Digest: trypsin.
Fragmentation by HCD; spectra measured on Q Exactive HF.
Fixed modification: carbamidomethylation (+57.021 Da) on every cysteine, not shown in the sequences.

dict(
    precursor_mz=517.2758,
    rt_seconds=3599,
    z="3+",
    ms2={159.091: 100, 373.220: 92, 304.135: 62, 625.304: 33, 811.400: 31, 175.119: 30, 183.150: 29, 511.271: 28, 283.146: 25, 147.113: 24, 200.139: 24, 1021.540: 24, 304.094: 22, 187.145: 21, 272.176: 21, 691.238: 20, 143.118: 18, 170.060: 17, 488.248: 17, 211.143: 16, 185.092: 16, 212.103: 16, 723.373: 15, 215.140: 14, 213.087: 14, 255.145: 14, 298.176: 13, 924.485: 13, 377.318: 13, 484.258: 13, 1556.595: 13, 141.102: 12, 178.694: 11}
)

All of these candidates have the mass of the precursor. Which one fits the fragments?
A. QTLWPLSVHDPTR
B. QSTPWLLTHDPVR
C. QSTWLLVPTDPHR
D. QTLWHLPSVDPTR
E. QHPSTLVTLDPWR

QTLWPLSVHDPTR, labeled A.

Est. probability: 0.99
Peak assignments: {"175.12": "y1 +R", "373.22": "y3 +PT", "488.25": "y4 +D", "625.30": "y5 +H", "811.40": "y7 +SV", "924.49": "y8 +L", "1021.54": "y9 +P", "511.27": "y9^2+", "212.10": "b2-H2O", "213.09": "b2-NH3", "183.15": "int PL-CO", "187.15": "int TL-CO", "211.14": "int PL", "215.14": "int TL", "298.18": "int PLS", "159.09": "immonium W"}